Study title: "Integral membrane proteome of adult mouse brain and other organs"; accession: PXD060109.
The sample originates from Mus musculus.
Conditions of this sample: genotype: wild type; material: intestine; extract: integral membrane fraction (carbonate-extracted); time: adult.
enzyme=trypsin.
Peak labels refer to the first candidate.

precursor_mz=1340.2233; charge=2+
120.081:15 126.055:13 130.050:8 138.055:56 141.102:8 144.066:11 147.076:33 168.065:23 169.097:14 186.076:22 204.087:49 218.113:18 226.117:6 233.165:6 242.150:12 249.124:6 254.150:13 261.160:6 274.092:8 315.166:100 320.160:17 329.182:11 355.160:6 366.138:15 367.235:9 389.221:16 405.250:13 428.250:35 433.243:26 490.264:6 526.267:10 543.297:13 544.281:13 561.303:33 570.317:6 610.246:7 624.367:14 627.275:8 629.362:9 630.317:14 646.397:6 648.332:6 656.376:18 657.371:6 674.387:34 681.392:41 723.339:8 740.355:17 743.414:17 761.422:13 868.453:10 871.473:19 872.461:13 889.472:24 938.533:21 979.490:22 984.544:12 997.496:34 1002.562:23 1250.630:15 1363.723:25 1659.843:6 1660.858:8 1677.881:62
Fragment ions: 315.166 -> y3 | 1677.881 -> y16 | 681.392 -> y7 | 428.250 -> y4 | 674.387 -> b6 | 147.076 -> y1 | 561.303 -> b5 | 433.243 -> b4 | 889.472 -> b8 | 1002.562 -> b9 | 938.533 -> y9 | 871.473 -> b8-H2O | 218.113 -> y2 | 656.376 -> b6-H2O | 320.160 -> b3 | 743.414 -> b7-H2O | 389.221 -> int. FLQ | 120.081 -> imm. F | 169.097 -> int. PA | 254.150 -> int. PGV | 543.297 -> b5-H2O | 544.281 -> b5-NH3 | 405.250 -> a4 | 761.422 -> b7 | 242.150 -> int. LQ | 984.544 -> b9-H2O | 329.182 -> int. QIS | 367.235 -> int. PGVL | 627.275 -> int. PQENSA | 130.050 -> y1-NH3 | 1660.858 -> y16-NH3 | 141.102 -> int. PA-CO | 261.160 -> int. FL | 490.264 -> int. TFLQ | 233.165 -> int. FL-CO | 249.124 -> int. TF | 226.117 -> int. PQ | 355.160 -> int. PQE
Leading candidate: ATFLQISQIPQENSAIKEPGVLPAQ - 99%
Mods: none; Molecular formula: C120H195N31O38; Precursor error: +1.5 ppm; Matched intensity: 64%; Backbone bonds with an ion: 13 of 24; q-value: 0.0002